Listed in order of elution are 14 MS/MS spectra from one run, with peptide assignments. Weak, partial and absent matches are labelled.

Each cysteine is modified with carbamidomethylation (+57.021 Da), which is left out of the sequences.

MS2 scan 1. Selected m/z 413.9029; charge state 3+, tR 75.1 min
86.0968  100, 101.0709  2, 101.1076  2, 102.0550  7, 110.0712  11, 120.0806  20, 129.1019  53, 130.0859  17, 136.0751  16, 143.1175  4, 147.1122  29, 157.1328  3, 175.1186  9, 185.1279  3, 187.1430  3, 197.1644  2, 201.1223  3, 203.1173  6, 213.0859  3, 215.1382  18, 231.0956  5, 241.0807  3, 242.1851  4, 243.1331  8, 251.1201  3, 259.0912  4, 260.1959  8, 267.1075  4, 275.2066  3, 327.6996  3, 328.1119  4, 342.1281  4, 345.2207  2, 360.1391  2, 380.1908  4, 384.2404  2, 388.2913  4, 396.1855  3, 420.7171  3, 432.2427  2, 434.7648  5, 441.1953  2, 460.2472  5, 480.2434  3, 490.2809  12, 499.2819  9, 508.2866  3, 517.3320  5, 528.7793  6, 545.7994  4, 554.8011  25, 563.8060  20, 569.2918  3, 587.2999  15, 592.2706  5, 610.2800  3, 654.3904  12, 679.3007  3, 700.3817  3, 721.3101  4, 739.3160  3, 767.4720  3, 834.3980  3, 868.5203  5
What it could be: {"IEETIHELKK": "confident"}
Chemical formula: C55H94N14O18; Cleavages seen: 9 of 9; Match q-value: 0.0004; Order not shown by the fragments: none
Identified fragments:
86.0968  Imm-L/I
101.1076  Imm-K
102.0550  Imm-E
110.0712  Imm-H
129.1019  y1-H2O
130.0859  y1-NH3
147.1122  y1
213.0859  internal ET-H2O
215.1382  a2
231.0956  internal ET
241.0807  internal EE-H2O
242.1851  internal LK
243.1331  b2
259.0912  internal EE
267.1075  internal HE
275.2066  y2
327.6996  y5++
342.1281  internal EET-H2O
360.1391  internal EET
380.1908  internal IHE
384.2404  y6++
388.2913  y3
434.7648  y7++
490.2809  y8-H2O++
499.2819  y8++
508.2866  internal HELK
517.3320  y4
554.8011  y9-H2O++
563.8060  y9++
654.3904  y5
767.4720  y6
834.3980  b7-H2O
868.5203  y7

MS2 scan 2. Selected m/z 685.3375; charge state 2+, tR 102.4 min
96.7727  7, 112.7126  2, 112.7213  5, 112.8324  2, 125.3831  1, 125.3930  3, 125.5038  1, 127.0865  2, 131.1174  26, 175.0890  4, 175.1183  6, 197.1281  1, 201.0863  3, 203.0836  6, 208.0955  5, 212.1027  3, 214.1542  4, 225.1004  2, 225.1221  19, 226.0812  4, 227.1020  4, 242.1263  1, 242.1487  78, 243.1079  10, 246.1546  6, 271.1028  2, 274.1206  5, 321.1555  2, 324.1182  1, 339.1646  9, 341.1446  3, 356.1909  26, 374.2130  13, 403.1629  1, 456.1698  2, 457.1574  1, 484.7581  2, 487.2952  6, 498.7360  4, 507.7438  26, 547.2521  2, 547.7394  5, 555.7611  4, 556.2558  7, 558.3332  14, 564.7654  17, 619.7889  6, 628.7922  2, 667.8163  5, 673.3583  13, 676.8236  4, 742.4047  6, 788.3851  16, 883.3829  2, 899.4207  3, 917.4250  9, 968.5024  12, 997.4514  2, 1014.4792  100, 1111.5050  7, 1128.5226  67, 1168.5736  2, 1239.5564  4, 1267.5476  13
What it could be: {"LQNPEDDAIQAR": "confident"}
Chemical formula: C56H92N18O22; Cleavages seen: 11 of 11; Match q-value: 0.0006; Order not shown by the fragments: none
Identified fragments:
175.1183  y1
212.1027  internal NP
214.1542  a2
225.1221  b2-NH3
227.1020  internal PE
242.1487  b2
243.1079  internal QN
246.1546  y2
339.1646  b3-NH3
341.1446  internal NPE
356.1909  b3
374.2130  y3
456.1698  internal NPED
457.1574  internal PEDD
487.2952  y4
498.7360  y9-H2O++
507.7438  y9++
555.7611  y10-H2O++
556.2558  y10-NH3++
558.3332  y5
564.7654  y10++
619.7889  y11-H2O++
628.7922  y11++
673.3583  y6
676.8236  precursor-NH3++
788.3851  y7
883.3829  b8
899.4207  y8-H2O
917.4250  y8
997.4514  y9-NH3
1014.4792  y9
1111.5050  y10-NH3
1128.5226  y10
1239.5564  y11-NH3

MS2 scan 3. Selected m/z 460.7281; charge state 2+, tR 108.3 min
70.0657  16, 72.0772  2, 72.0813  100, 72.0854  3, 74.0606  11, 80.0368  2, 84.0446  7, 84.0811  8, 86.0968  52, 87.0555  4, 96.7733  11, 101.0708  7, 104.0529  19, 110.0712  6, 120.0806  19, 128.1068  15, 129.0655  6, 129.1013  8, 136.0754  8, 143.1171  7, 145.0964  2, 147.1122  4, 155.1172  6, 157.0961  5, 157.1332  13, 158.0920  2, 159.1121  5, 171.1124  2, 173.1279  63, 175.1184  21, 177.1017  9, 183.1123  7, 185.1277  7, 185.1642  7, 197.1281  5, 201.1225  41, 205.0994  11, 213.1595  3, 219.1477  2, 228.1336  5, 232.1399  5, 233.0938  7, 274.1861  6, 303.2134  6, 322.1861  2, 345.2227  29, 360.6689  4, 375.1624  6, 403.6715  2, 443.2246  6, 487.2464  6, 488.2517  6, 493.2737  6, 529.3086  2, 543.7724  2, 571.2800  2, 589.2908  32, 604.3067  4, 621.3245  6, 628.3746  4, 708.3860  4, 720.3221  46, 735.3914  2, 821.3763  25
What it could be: {"VTMEDLGR": "confident"}
Chemical formula: C37H65N11O14S; Cleavages seen: 6 of 7; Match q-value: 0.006; Order not shown by the fragments: E4-D5
Identified fragments:
72.0813  Imm-V
74.0606  Imm-T
84.0446  Imm-E-H2O
86.0968  Imm-L/I
104.0529  Imm-M
143.1171  internal LG-CO
158.0920  y1-NH3
171.1124  internal LG
173.1279  a2
175.1184  y1
183.1123  b2-H2O
201.1225  b2
205.0994  internal TM-CO
232.1399  y2
233.0938  internal TM
345.2227  y3
360.6689  y6++
443.2246  y4-NH3
571.2800  y5-H2O
589.2908  y5
821.3763  y7

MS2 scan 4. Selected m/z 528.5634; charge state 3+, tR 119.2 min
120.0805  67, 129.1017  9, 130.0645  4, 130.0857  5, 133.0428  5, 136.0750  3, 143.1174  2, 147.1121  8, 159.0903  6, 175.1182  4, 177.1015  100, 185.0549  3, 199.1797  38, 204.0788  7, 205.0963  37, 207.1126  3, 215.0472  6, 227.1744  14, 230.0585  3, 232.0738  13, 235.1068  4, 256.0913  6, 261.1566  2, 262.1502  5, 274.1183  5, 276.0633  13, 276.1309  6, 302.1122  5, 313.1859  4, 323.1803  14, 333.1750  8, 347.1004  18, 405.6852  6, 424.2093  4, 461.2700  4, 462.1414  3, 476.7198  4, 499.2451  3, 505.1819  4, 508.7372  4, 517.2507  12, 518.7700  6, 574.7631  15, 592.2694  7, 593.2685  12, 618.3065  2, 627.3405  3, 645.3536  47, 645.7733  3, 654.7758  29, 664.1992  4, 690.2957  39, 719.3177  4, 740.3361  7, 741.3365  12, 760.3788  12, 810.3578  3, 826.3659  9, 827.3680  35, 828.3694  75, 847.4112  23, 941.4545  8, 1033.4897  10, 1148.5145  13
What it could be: {"GFACDWSDPSKGEK": "confident"}
Chemical formula: C68H98N18O24S; Cleavages seen: 10 of 13; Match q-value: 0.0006; Order not shown by the fragments: G1-F2, P9-S10, G12-E13
Identified fragments:
120.0805  Imm-F
129.1017  y1-H2O
130.0857  y1-NH3
133.0428  Imm-C(cam)
147.1121  y1
159.0903  Imm-W
177.1015  a2
204.0788  internal AC-CO
205.0963  b2
232.0738  internal AC
274.1183  internal WS
276.0633  internal CD
276.1309  b3
302.1122  internal DW
313.1859  internal PSK
323.1803  y6++
333.1750  y3
347.1004  internal ACD
424.2093  y8++
461.2700  y4
462.1414  internal CDW
499.2451  internal PSKGE
508.7372  y9-NH3++
517.2507  y9++
574.7631  y10++
627.3405  y6-H2O
645.3536  y6
690.2957  y12++
760.3788  y7
847.4112  y8
1033.4897  y9
1148.5145  y10

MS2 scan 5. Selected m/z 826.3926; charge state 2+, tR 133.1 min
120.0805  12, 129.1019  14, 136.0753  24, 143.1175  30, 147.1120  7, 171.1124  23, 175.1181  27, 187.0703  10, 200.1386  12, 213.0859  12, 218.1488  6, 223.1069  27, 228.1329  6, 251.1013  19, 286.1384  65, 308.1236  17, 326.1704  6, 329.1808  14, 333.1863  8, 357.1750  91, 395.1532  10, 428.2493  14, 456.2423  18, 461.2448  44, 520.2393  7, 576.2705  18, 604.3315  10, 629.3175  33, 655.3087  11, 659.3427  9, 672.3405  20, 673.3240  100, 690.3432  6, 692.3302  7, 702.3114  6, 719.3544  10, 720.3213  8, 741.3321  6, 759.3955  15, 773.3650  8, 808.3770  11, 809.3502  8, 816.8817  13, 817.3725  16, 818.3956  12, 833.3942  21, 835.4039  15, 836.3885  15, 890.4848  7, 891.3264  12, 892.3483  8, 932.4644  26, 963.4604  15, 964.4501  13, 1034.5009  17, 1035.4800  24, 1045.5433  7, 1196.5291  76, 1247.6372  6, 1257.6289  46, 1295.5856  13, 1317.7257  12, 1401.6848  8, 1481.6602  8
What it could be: {"SYGSPDIVNDGDTIAK": "confident"}
Chemical formula: C70H110N18O28; Cleavages seen: 10 of 15; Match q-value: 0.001; Order not shown by the fragments: S1-Y2, P5-D6, G11-I14
Identified fragments:
129.1019  y1-H2O
136.0753  Imm-Y
147.1120  y1
200.1386  y2-H2O
218.1488  y2
223.1069  a2
251.1013  b2
308.1236  b3
326.1704  internal PDI
395.1532  b4
604.3315  y6
629.3175  y12++
692.3302  y14-H2O++
702.3114  b7-H2O
719.3544  y7
720.3213  b7
833.3942  y8
932.4644  y9
1045.5433  y10
1257.6289  y12
1401.6848  y14

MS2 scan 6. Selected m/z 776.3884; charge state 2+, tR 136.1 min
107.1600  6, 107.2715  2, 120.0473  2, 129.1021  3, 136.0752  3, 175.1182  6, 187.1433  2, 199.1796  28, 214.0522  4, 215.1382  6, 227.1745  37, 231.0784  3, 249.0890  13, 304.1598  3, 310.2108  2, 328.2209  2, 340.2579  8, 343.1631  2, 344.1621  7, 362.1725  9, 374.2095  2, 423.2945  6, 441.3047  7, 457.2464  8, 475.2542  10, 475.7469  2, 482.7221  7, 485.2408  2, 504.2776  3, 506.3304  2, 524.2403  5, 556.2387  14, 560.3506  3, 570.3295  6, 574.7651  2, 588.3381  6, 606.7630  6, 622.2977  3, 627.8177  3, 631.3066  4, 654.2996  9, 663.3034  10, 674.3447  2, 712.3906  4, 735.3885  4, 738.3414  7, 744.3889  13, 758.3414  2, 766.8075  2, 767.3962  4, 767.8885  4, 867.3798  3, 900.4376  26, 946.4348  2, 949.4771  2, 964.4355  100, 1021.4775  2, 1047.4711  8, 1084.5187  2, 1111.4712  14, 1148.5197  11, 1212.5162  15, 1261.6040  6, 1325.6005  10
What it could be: {"LILTM(ox)PESM(ox)SLER": "possible", "LILTM(ox)PESM(ox)SIER": "possible"}
Leucine and isoleucine cannot be told apart here.
Identified fragments (top candidate):
175.1182  y1
187.1433  internal LT-CO
199.1796  a2
215.1382  internal LT
227.1745  b2
231.0784  internal TM(ox)-H2O
249.0890  internal TM(ox)
304.1598  y2
310.2108  internal ILT-H2O
328.2209  internal ILT
340.2579  b3
344.1621  internal LTM(ox)-H2O
362.1725  internal LTM(ox)
423.2945  b4-H2O
441.3047  b4
475.2542  internal ILTM(ox)
482.7221  y8++
504.2776  y4
524.2403  y9-CH4SO++
556.2387  y9++
570.3295  b5-H2O
574.7651  y10-CH4SO++
588.3381  b5
606.7630  y10++
631.3066  y11-CH4SO++
654.2996  y11-H2O++
663.3034  y11++
674.3447  y6-CH4SO
738.3414  y6
744.3889  precursor-CH4SO++
867.3798  y7
900.4376  y8-CH4SO
964.4355  y8
1047.4711  y9-CH4SO
1111.4712  y9
1148.5197  y10-CH4SO
1212.5162  y10
1261.6040  y11-CH4SO
1325.6005  y11

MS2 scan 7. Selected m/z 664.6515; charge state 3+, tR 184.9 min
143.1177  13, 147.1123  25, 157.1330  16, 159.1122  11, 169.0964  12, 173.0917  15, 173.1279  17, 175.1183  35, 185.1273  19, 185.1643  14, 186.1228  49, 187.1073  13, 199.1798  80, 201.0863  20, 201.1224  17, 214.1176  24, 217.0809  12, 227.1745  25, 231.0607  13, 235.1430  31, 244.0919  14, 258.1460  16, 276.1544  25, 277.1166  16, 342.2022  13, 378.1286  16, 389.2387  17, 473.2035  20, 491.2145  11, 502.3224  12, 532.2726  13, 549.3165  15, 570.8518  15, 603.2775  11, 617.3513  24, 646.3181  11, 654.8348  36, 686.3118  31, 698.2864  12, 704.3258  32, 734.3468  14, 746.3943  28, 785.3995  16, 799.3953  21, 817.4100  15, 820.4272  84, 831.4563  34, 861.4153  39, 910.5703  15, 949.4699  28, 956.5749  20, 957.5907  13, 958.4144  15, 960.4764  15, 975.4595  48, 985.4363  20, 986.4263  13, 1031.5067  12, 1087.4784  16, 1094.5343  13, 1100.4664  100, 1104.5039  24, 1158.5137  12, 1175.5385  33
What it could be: {"NVLM(ox)ETIAENDEDLIEK": "confident"}
Chemical formula: C83H138N20O34S; Cleavages seen: 13 of 16; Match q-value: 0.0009; Order not shown by the fragments: N1-V2, L3-E5
Identified fragments:
147.1123  y1
186.1228  a2
214.1176  b2
258.1460  y2-H2O
276.1544  y2
342.2022  internal DLI
378.1286  internal M(ox)ET
389.2387  y3
491.2145  internal LM(ox)ET
502.3224  y4
603.2775  b5
617.3513  y5
686.3118  b6-H2O
704.3258  b6
746.3943  y6
799.3953  b7-H2O
817.4100  b7
861.4153  y7
975.4595  y8
1087.4784  y9-NH3
1104.5039  y9
1158.5137  y10-NH3
1175.5385  y10

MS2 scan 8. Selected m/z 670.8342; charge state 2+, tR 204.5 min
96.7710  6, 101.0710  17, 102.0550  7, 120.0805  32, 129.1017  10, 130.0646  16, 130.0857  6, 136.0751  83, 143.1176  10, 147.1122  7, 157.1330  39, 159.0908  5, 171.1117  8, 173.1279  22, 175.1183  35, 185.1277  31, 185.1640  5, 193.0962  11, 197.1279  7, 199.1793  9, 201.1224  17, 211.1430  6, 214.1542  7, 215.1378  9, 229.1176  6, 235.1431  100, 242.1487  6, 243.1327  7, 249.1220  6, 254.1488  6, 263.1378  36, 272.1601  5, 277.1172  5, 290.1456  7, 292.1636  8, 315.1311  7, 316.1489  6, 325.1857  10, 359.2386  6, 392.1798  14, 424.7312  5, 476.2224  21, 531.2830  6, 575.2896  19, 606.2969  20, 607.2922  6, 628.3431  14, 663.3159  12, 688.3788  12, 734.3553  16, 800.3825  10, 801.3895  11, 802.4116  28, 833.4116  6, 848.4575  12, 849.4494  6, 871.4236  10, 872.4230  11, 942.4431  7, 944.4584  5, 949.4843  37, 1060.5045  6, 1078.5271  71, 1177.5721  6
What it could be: {"YVEFNLVWDR": "confident"}
Chemical formula: C64H89N15O17; Cleavages seen: 8 of 9; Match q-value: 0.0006; Order not shown by the fragments: Y1-V2
Identified fragments:
102.0550  Imm-E
120.0805  Imm-F
136.0751  Imm-Y
159.0908  Imm-W
175.1183  y1
201.1224  internal VE-CO
229.1176  internal VE
235.1431  a2
249.1220  internal EF-CO
263.1378  b2
277.1172  internal EF
290.1456  y2
392.1798  b3
476.2224  y3
575.2896  y4
688.3788  y5
802.4116  y6
949.4843  y7
1078.5271  y8

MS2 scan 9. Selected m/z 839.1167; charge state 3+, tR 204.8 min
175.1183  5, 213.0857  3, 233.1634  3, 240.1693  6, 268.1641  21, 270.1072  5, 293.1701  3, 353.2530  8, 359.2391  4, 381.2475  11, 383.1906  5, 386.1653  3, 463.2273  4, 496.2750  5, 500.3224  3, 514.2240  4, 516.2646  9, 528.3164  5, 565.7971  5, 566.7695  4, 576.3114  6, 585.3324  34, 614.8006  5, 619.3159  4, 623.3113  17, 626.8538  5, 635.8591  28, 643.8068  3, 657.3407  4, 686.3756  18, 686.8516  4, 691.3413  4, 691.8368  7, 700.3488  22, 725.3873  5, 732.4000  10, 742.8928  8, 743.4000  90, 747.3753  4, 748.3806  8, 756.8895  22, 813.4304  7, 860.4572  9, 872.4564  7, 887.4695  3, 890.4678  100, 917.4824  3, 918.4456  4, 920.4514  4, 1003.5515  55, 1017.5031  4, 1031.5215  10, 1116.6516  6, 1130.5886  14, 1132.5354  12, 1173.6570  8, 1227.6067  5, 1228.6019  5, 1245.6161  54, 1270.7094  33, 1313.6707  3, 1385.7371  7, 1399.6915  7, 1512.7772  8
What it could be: {"LPDHIGVQGNVDPGLLFGTPEAIR": "confident"}
Chemical formula: C113H179N31O34; Cleavages seen: 17 of 23; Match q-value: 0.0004; Order not shown by the fragments: L1-H4, G6-V7, P20-E21, A22-I23
Identified fragments:
175.1183  y1
213.0857  internal PD
268.1641  internal PGL
270.1072  internal DPG
293.1701  y5++
359.2391  y3
381.2475  internal PGLL
383.1906  internal DPGL
386.1653  internal GNVD
463.2273  b4
516.2646  b10++
528.3164  internal PGLLF
565.7971  b11++
576.3114  b5
585.3324  y5
614.8006  b12-NH3++
619.3159  internal PDHIGV
623.3113  b12++
626.8538  y12-H2O++
635.8591  y12++
686.3756  y6
691.3413  b14-H2O++
691.8368  b14-NH3++
700.3488  b14++
725.3873  y7-H2O
732.4000  b7
743.4000  y7
748.3806  b15-NH3++
756.8895  b15++
813.4304  b16++
860.4572  b8
872.4564  y8-H2O
890.4678  y8
917.4824  b9
1003.5515  y9
1031.5215  b10
1130.5886  b11
1173.6570  y11
1227.6067  b12-H2O
1228.6019  b12-H2O iso1
1245.6161  b12
1270.7094  y12
1385.7371  y13
1399.6915  b14
1512.7772  b15

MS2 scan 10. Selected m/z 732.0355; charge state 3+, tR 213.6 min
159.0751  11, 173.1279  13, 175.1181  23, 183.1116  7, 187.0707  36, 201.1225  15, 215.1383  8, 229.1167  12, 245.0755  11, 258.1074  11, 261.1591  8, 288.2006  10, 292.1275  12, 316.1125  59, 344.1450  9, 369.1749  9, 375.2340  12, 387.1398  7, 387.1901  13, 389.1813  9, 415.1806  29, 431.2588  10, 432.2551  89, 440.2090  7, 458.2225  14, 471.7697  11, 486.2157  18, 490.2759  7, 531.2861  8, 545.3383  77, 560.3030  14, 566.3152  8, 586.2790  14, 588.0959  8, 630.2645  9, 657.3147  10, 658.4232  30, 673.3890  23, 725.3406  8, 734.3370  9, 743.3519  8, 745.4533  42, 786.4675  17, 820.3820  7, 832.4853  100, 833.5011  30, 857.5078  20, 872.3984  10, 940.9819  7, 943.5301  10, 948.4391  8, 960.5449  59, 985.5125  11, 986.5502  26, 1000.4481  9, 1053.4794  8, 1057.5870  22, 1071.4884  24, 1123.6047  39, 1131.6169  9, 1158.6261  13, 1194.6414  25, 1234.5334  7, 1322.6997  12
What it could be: {"ADEVAGSLEQAYQSSLIGSIR": "confident"}
Chemical formula: C93H152N26O35; Cleavages seen: 18 of 20; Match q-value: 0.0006; Order not shown by the fragments: A1-D2, G6-S7
Identified fragments:
159.0751  a2
173.1279  internal SL-CO
175.1181  y1
183.1116  internal SL-H2O
187.0707  b2
201.1225  internal SL
229.1167  internal EV
245.0755  internal DE
258.1074  internal EQ
288.2006  y2
292.1275  internal YQ
316.1125  b3
344.1450  internal DEV
375.2340  y3
415.1806  b4
432.2551  y4
458.2225  a5
471.7697  y9-H2O++
486.2157  b5
545.3383  y5
630.2645  b7
658.4232  y6
725.3406  b8-H2O
743.3519  b8
745.4533  y7
832.4853  y8
872.3984  b9
960.5449  y9
1000.4481  b10
1053.4794  b11-H2O
1071.4884  b11
1123.6047  y10
1194.6414  y11
1322.6997  y12

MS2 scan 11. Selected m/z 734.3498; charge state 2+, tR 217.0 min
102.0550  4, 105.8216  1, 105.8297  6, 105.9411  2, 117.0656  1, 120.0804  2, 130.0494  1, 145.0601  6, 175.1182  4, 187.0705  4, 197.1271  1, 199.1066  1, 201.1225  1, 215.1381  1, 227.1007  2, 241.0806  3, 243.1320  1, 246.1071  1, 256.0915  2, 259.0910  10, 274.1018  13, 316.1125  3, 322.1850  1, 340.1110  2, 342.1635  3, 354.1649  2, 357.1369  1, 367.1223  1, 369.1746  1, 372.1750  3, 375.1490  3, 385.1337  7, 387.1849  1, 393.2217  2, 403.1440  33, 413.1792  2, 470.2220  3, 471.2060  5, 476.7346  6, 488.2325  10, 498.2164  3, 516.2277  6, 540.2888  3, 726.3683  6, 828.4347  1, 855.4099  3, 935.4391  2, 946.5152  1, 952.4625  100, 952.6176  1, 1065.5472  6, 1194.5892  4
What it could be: {"SGEEIPEWFAFR": "confident"}
Chemical formula: C69H94N16O20; Cleavages seen: 10 of 11; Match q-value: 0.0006; Order not shown by the fragments: S1-G2
Identified fragments:
102.0550  Imm-E
117.0656  a2
120.0804  Imm-F
145.0601  b2
175.1182  y1
187.0705  internal GE
199.1066  internal PE-CO
215.1381  internal EI-CO
227.1007  internal PE
241.0806  internal EE-H2O
243.1320  internal EI
246.1071  a3
256.0915  b3-H2O
259.0910  internal EE
274.1018  b3
316.1125  internal GEE
322.1850  y2
354.1649  internal EEI-H2O
372.1750  internal EEI
375.1490  a4
385.1337  b4-H2O
393.2217  y3
403.1440  b4
413.1792  internal PEW
476.7346  y7++
488.2325  a5
498.2164  b5-H2O
516.2277  b5
540.2888  y4
726.3683  y5
855.4099  y6
935.4391  y7-NH3
952.4625  y7
1065.5472  y8
1194.5892  y9

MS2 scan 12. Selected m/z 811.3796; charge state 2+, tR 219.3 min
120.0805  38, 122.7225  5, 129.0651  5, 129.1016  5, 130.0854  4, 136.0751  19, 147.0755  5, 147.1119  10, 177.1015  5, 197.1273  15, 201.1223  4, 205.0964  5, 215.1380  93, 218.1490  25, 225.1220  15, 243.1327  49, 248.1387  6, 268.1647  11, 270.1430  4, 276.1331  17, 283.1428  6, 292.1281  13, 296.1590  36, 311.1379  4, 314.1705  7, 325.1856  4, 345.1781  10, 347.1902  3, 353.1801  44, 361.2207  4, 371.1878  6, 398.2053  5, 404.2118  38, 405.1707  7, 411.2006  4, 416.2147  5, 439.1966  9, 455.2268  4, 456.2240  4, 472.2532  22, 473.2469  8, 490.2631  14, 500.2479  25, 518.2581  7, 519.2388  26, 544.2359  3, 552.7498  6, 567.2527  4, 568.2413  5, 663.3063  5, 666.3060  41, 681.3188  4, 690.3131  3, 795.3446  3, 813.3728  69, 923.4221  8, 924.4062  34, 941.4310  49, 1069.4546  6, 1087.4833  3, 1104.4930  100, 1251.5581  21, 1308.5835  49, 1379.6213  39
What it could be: {"ELAGFYQFFDGEAK": "confident"}
Chemical formula: C77H104N16O23; Cleavages seen: 12 of 13; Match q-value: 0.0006; Order not shown by the fragments: E1-L2
Identified fragments:
120.0805  Imm-F
129.0651  internal AG
129.1016  y1-H2O
130.0854  y1-NH3
136.0751  Imm-Y
147.1119  y1
177.1015  internal GF-CO
201.1223  y2-NH3
205.0964  internal GF
215.1380  a2
218.1490  y2
225.1220  b2-H2O
243.1327  b2
248.1387  internal QF-CO
276.1331  internal QF
283.1428  internal FY-CO
292.1281  internal YQ
296.1590  b3-H2O
311.1379  internal FY
314.1705  b3
347.1902  y3
353.1801  b4-H2O
371.1878  b4
404.2118  y4
439.1966  internal FYQ
490.2631  a5
500.2479  b5-H2O
518.2581  b5
519.2388  y5
544.2359  y9-NH3++
552.7498  y9++
663.3063  b6-H2O
666.3060  y6
681.3188  b6
690.3131  y12++
813.3728  y7
923.4221  y8-H2O
924.4062  y8-NH3
941.4310  y8
1104.4930  y9
1251.5581  y10
1308.5835  y11
1379.6213  y12

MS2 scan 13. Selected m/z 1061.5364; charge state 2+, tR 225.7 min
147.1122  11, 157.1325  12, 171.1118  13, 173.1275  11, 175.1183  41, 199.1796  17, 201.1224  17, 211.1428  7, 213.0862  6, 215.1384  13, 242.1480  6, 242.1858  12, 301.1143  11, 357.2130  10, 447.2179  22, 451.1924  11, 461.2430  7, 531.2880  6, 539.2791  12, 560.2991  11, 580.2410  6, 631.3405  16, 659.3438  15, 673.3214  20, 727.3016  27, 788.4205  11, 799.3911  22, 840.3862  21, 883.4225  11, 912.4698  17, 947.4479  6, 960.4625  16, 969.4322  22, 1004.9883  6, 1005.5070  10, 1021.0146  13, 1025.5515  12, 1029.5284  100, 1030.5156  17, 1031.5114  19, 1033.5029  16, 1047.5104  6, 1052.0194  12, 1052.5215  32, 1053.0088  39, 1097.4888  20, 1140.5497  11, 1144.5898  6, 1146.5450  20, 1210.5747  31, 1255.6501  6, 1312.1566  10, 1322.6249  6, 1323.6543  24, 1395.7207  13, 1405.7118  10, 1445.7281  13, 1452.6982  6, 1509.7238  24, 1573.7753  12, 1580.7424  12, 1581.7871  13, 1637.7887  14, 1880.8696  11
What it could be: {"LKDQGAGEILQEIFEM(ox)ER": "probable"}
Chemical formula: C91H148N24O32S; Cleavages seen: 16 of 17; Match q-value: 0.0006; Order not shown by the fragments: M16-E17
Identified fragments:
175.1183  y1
242.1480  internal LQ
242.1858  b2
301.1143  internal DQG
357.2130  b3
451.1924  y3
580.2410  y4
727.3016  y5
799.3911  b8
840.3862  y6
883.4225  y15++
912.4698  b9
969.4322  y7
1004.9883  y17++
1025.5515  b10
1029.5284  precursor-CH4SO++
1052.5215  precursor-H2O++
1053.0088  precursor-NH3++
1097.4888  y8
1210.5747  y9
1323.6543  y10
1395.7207  b13
1445.7281  y12-CH4SO
1452.6982  y11
1509.7238  y12
1573.7753  y14-CH4SO
1580.7424  y13
1637.7887  y14
1880.8696  y16

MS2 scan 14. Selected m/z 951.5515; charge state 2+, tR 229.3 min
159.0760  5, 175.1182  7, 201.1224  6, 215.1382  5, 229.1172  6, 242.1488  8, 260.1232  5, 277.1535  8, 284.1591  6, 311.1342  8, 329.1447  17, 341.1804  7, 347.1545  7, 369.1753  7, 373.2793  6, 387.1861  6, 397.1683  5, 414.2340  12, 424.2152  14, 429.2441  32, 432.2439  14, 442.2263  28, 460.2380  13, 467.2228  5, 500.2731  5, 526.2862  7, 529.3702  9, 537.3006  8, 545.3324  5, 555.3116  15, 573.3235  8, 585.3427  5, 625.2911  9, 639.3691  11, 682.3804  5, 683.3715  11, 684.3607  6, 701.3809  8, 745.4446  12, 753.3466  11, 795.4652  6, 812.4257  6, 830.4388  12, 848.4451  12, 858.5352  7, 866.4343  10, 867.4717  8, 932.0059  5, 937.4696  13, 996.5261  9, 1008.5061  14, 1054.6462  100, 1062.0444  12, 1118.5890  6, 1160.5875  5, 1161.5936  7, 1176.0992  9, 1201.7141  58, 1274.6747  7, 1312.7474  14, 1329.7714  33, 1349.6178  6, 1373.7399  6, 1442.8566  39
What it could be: {"TGTSILQFPVLSEGVLLK": "confident"}
Chemical formula: C88H148N20O26; Cleavages seen: 10 of 17; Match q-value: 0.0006; Order not shown by the fragments: T1-G2, P9-L11, S12-E13, G14-V15, L16-K18
Identified fragments:
159.0760  b2
201.1224  internal SI
242.1488  internal LQ
260.1232  b3
329.1447  b4-H2O
347.1545  b4
373.2793  y3
387.1861  internal LSEG
432.2439  a5
442.2263  b5-H2O
460.2380  b5
526.2862  internal PVLSE
529.3702  y5
555.3116  b6-H2O
573.3235  b6
683.3715  b7-H2O
684.3607  b7-NH3
701.3809  b7
745.4446  y7
830.4388  b8-H2O
848.4451  b8
1054.6462  y10
1201.7141  y11
1312.7474  y12-NH3
1329.7714  y12
1442.8566  y13

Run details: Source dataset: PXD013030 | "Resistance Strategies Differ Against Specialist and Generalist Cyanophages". Sample details: organism: Synechococcus; treatment: cyanophage infection. Proteins were proteolysed with trypsin. Run on Q Exactive, fragmented with HCD.